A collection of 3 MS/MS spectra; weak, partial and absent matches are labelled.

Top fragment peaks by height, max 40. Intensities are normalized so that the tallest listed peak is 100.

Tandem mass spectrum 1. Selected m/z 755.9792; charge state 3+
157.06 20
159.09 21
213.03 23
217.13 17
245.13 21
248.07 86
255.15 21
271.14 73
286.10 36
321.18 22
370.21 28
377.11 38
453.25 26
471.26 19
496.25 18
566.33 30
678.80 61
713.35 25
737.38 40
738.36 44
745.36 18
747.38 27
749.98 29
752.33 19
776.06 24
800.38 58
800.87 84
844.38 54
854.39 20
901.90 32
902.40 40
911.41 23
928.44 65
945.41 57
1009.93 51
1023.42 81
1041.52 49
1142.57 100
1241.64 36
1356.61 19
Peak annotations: {"1023.42": "y9", "1356.61": "y12", "678.80": "y12^2", "800.87": "y14^2", "844.38": "y15^2", "248.07": "b2", "377.11": "b3", "749.98": "prec-NH3^3"}
Best match: SC[+57.0215]ESNSPFPVHPGTAEC[+57.0215]C[+57.0215]TK isolated at M+1 (moderate); or SC[+57.0215]ESDAPFPVHPGTSEC[+57.0215]C[+57.0215]TK (very low)
Different peptides fit this precursor.
Probable second peptide in the scan: AAQVTIQSSGTFSSK (2+, m/z 756.39): b3 271.14, y3 321.18, b4 370.21, b5 471.26, y7 713.35, y8 800.38, y9 928.44, y10 1041.52, y11 1142.57, y12 1241.64

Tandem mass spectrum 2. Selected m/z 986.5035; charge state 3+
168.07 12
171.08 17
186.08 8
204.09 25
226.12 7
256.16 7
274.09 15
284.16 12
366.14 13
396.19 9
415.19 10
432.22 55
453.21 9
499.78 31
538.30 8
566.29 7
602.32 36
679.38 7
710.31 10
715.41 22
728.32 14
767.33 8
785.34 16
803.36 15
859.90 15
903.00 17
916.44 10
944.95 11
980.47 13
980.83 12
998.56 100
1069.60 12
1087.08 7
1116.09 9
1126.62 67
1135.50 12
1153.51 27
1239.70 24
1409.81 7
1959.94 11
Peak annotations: {"859.90": "y16^2", "916.44": "y17^2", "944.95": "y18^2", "1069.60": "b9", "1126.62": "b10", "1239.70": "b11", "432.22": "y7-NH3^2", "1087.08": "b21-H2O^2", "980.83": "prec-NH3^3"}
Best match: [+42.0106]-MDMKPLVVLGLPAPTAPSGC[+57.0215]LSFWEAK (low); or SDGFSHGPFGLKPRSGIFC[+57.0215]IWHAQKK (very low)
Different peptides fit this precursor.

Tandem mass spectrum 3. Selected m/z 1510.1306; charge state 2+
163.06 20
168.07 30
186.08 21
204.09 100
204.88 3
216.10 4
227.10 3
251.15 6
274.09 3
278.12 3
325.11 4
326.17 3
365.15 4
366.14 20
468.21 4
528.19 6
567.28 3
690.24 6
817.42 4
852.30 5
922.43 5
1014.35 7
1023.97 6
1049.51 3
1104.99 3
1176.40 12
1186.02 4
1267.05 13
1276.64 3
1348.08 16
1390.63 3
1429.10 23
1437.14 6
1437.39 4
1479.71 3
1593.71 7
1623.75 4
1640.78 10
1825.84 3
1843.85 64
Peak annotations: none made
Best match: [-17.0265]-QSVVEC[+57.0215]IEVHDSEDEC[+57.0215]SDETYGVPPR (low)

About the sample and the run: For digestion, trypsin was used. Spectra were acquired by HCD fragmentation.